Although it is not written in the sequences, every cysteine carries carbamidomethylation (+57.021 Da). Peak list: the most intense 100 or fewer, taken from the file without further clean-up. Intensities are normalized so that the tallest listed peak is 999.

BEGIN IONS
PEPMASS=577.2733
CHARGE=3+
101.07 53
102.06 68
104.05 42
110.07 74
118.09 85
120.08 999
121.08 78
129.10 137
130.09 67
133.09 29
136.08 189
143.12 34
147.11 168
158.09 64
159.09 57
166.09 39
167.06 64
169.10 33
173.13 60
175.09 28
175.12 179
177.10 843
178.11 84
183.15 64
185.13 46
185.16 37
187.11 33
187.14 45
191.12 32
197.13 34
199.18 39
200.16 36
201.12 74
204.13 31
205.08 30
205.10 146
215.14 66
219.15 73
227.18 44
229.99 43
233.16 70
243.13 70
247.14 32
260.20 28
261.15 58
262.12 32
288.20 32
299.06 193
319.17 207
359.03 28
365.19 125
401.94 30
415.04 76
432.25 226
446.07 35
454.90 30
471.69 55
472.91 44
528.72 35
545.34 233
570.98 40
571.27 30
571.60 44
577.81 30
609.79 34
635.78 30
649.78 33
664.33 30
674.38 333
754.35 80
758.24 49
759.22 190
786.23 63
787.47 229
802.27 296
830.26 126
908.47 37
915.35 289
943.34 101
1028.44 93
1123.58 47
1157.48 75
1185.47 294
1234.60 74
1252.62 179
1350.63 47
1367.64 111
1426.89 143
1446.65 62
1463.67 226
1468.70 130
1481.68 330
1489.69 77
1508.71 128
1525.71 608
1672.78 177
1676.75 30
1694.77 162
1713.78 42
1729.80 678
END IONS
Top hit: GFGTDENAIIELLGSR, carrying a calcium ion in place of two protons (+37.947 Da) at an undetermined site
How sure: 0.90
From protein: Annexin (anxa11b, A0A8M1PC84)
Location: 195-210
Protein's organism: Danio rerio
Ion assignments: imm(F) at 120.08, a(2) at 177.10, precursor at 1729.80, y(14) at 1525.71, y(6) at 674.38, a(8) at 802.27, b(11) at 1185.47, a(9) at 915.35, y(5) at 545.34, y(7) at 787.47, y(4) at 432.25, y(3) at 319.17, b(7) at 759.22, y(1) at 175.12, y(11) at 1252.62, y(15) at 1672.78, b(2) at 205.10, y(13) at 1468.70, b(8) at 830.26, y(12) at 1367.64, b(9) at 943.34, a(2) M+1 at 178.11, y(14)-18^2+ at 754.35, imm(F) M+1 at 121.08, a(11) at 1157.48, y(11)-18 at 1234.60, internal-IE at 243.13, imm(E) at 102.06, internal-IE-28 at 215.14, y(1)-17 at 158.09, y(12)-17 at 1350.63, internal-AI at 185.13, internal-II at 227.18, precursor-18^3+ M+1 at 571.60, internal-II-28 at 199.18, b(3) at 262.12, precursor-18^3+ at 571.27

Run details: The sample under study is from Danio rerio. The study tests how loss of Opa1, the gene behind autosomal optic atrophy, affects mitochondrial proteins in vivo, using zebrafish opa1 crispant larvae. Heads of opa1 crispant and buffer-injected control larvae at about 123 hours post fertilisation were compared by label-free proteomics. Conditions of this sample: material: larval heads. Proteins were cut into peptides with trypsin. Run on Q Exactive. The software merged each recognised isotope cluster into one peak at charge 1.